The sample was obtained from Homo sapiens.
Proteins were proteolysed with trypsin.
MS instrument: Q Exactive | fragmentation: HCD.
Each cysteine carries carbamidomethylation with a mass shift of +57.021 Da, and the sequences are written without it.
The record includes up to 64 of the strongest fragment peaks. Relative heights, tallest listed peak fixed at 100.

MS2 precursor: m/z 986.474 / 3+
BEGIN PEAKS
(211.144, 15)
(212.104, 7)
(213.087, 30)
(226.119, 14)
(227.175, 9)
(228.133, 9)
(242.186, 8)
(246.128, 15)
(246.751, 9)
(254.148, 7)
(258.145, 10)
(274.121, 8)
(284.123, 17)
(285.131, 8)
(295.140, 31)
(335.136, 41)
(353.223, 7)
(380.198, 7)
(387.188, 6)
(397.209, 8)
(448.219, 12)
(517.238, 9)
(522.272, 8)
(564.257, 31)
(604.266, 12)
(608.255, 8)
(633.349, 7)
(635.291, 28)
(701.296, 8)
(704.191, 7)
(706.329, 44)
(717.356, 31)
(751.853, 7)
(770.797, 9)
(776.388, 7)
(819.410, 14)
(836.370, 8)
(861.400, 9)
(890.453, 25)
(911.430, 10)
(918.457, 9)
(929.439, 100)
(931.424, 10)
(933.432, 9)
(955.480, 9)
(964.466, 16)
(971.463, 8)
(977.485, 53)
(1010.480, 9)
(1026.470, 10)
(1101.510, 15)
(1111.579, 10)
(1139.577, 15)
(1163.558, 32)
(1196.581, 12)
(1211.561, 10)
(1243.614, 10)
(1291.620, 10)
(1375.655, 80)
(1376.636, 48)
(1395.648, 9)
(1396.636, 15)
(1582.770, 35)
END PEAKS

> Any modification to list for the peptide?
No, there is none to report.

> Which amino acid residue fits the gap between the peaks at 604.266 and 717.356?
Observed difference: 113.090. Matching residue: leucine or isoleucine (L/I). Residue mass: 113.084.

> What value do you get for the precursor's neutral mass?
Evaluating 3 × (m/z − 1.00728) gives 2956.400 Da.

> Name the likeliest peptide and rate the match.
STSRGDLPDPIGTGLDPDWSAIAATQCR
Confidence in the match: 99%

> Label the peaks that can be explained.
211.144 = LP internal; 213.087 = PD internal; 274.121 = y4-17(2+); 387.188 = TGLD internal; 564.257 = y4; 604.266 = b6; 635.291 = y5; 706.329 = y6; 717.356 = b7; 819.410 = y7; 890.453 = y8; 911.430 = b9-18; 929.439 = b9; 977.485 = y9; 1026.470 = b10; 1111.579 = a11; 1139.577 = b11; 1163.558 = y10; 1196.581 = b12; 1375.655 = y12; 1376.636 = y26-17(2+); 1582.770 = b16

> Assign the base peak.
The signal at m/z 929.439 corresponds to b9, namely the first 9 residues (STSRGDLPD), charge 1+.

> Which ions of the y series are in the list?
y4, y5, y6, y7, y8, y9, y10 and y12.